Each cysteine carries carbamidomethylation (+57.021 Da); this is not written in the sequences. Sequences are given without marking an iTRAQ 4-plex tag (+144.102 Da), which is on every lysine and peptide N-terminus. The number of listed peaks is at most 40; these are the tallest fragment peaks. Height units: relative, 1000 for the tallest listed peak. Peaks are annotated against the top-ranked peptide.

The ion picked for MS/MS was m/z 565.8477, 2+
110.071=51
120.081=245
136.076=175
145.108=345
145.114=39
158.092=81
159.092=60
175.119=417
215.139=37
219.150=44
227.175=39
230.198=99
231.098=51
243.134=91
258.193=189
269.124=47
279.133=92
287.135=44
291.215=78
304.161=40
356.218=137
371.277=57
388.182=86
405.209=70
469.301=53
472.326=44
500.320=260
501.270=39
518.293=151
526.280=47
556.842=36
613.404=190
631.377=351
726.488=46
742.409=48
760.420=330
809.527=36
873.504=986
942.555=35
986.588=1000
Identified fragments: 175.119 y1 +R, 304.161 y2 +E, 405.209 y3 +T, 518.293 y4 +L, 631.377 y5 +L, 760.420 y6 +E, 873.504 y7 +L, 258.193 b1 +I, 371.277 b2 +L, 500.320 b3 +E, 613.404 b4 +L, 726.488 b5 +L, 158.092 y1-NH3, 287.135 y2-NH3, 388.182 y3-NH3, 501.270 y4-NH3, 742.409 y6-H2O, 809.527 b6-H2O, 230.198 a1, 472.326 a3, 556.842 precursor-H2O^2, 215.139 internal LT, 227.175 internal LL, 231.098 internal TE, 243.134 internal LE, 356.218 internal LEL, 469.301 internal LELL, 145.108 intact tag
Peptide matches:
* ILELLTER: 0.99
Elemental formula: C48[13C]3H91N12[15N]O15; Calculated monoisotopic mass: 1129.6829 Da; Precursor mass error: -1.8 ppm; Backbone bonds with an ion: 7 of 7; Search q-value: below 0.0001; Protein match: Maestro heat-like repeat-containing protein family member 2B (Mroh2b, Q7M6Y6); Residues: 1368-1375; Residues whose order the peaks leave open: none

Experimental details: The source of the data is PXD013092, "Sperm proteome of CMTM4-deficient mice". Species of origin: Mus musculus. Sample conditions: material: sperm; itraq mix: Cmtm4 knockout and wild type. Proteins were digested with trypsin. The peptides were measured on Q Exactive.